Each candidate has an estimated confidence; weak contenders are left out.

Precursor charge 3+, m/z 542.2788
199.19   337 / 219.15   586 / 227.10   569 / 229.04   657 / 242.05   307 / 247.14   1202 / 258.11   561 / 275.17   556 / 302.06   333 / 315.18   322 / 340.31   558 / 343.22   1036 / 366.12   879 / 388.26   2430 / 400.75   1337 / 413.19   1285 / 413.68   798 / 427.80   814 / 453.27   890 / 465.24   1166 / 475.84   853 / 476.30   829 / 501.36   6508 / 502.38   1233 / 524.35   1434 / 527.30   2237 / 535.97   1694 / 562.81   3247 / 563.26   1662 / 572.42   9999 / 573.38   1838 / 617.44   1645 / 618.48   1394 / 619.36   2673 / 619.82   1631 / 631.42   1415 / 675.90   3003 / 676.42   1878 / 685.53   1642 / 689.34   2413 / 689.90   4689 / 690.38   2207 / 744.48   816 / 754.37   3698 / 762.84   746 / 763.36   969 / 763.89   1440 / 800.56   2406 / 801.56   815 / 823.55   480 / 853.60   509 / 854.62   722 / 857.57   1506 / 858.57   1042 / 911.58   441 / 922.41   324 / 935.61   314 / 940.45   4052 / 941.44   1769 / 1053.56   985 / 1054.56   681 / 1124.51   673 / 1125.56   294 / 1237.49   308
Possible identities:
  VFYDNDADLALIQK: very high, 99%
PTMs: none; Formula: C74H113N17O24; Monoisotopic mass: 1623.8144 Da; Precursor error: +0.1 ppm; Share of listed intensity explained: 66%; Bonds covered: 9 of 13; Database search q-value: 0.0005
Ions assigned:
199.19   337 [n/a] / 219.15   586 [a2] / 227.10   569 [n/a] / 229.04   657 [n/a] / 242.05   307 [n/a] / 247.14   1202 [b2] / 258.11   561 [y2-NH3] / 275.17   556 [y2] / 302.06   333 [n/a] / 315.18   322 [n/a] / 340.31   558 [n/a] / 343.22   1036 [y6^2] / 366.12   879 [n/a] / 388.26   2430 [y3] / 400.75   1337 [y7^2] / 413.19   1285 [b7^2] / 413.68   798 [n/a] / 427.80   814 [n/a] / 453.27   890 [n/a] / 465.24   1166 [n/a] / 475.84   853 [n/a] / 476.30   829 [n/a] / 501.36   6508 [y4] / 502.38   1233 [y4 isotope] / 524.35   1434 [n/a] / 527.30   2237 [b9^2] / 535.97   1694 [n/a] / 562.81   3247 [b10^2] / 563.26   1662 [n/a] / 572.42   9999 [y5] / 573.38   1838 [y5 isotope] / 617.44   1645 [n/a] / 618.48   1394 [n/a] / 619.36   2673 [b11^2] / 619.82   1631 [n/a] / 631.42   1415 [n/a] / 675.90   3003 [b12^2] / 676.42   1878 [n/a] / 685.53   1642 [y6] / 689.34   2413 [n/a] / 689.90   4689 [y12^2] / 690.38   2207 [n/a] / 744.48   816 [n/a] / 754.37   3698 [b6] / 762.84   746 [n/a] / 763.36   969 [y13^2] / 763.89   1440 [n/a] / 800.56   2406 [y7] / 801.56   815 [y7 isotope] / 823.55   480 [n/a] / 853.60   509 [y8-H2O] / 854.62   722 [y8-NH3] / 857.57   1506 [n/a] / 858.57   1042 [n/a] / 911.58   441 [n/a] / 922.41   324 [b8-H2O] / 935.61   314 [n/a] / 940.45   4052 [b8] / 941.44   1769 [b8 isotope] / 1053.56   985 [b9] / 1054.56   681 [b9 isotope] / 1124.51   673 [b10] / 1125.56   294 [b10 isotope] / 1237.49   308 [b11]

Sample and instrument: Taxonomy: Acidithiobacillus caldus. The proteins were cleaved with trypsin. Instrument of acquisition: LTQ Orbitrap Elite. Expect fragment mass errors of up to 0.5 m/z.